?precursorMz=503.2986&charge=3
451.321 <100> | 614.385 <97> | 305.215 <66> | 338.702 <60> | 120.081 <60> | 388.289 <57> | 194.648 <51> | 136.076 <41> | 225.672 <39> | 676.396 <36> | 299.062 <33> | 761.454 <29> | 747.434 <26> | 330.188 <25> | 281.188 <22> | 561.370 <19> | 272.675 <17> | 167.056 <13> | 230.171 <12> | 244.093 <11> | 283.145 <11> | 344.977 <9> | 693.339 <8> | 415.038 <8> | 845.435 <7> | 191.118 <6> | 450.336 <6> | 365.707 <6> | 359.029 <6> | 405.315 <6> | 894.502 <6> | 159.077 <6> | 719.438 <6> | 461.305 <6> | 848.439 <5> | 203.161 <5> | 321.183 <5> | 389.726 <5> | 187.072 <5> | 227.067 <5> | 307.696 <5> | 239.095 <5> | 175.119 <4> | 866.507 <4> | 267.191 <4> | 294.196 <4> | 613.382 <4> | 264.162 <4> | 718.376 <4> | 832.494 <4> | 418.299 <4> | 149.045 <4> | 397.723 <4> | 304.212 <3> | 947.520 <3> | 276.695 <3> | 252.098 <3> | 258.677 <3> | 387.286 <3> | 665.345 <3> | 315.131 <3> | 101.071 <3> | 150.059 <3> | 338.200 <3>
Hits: {"K[+304.2071]QDAFYK[+304.2071]": 0.65, "anything else": 0.35}
Measured neutral mass: 1506.874 Da
Peak annotations: 451.32 -> y1, 614.39 -> y2, 305.22 -> cleaved tag, 338.70 -> b3 2+, 120.08 -> Imm-F, 136.08 -> Imm-Y, 676.40 -> b3, 761.45 -> y3, 747.43 -> b4, 330.19 -> b3-NH3 2+, 281.19 -> b2 2+, 561.37 -> b2, 272.68 -> b2-NH3 2+, 244.09 -> internal QD, 365.71 -> b4-NH3 2+, 405.32 -> a1, 894.50 -> b5, 159.08 -> internal DA-CO, 719.44 -> a4, 187.07 -> internal DA, 307.70 -> y2 2+, 866.51 -> a5, 832.49 -> y4, 947.52 -> y5, 315.13 -> internal QDA, 101.07 -> Imm-Q

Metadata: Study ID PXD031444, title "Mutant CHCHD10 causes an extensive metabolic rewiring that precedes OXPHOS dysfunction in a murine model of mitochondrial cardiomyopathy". Organism of origin: Mus musculus. Sample details: material: heart. The digest was prepared with trypsin. How were the spectra acquired? On Orbitrap Fusion Lumos, using HCD.